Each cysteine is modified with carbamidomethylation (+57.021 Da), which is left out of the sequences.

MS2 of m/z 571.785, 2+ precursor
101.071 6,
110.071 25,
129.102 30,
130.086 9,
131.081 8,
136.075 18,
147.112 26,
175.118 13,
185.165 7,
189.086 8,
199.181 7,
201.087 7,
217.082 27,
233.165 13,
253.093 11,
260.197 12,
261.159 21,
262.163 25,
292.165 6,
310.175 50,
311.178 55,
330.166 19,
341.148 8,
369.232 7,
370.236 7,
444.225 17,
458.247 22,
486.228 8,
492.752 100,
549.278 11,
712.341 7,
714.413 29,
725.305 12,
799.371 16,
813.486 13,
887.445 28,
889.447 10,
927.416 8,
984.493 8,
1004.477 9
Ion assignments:
- 147.11: y1
- 260.20: y2
- 887.45: y8
- 444.23: y8(2+)
- 984.49: y9
- 492.75: y9(2+)
- 129.10: y1-H2O
- 130.09: y1-NH3
- 131.08: a2
- 330.17: internal SEL
Top hit: SAPPENASELK (leaning, 75%); else another sequence or form (doubtful, 25%)

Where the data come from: The peptides result from digestion with trypsin. Tandem mass spectra were obtained by HCD.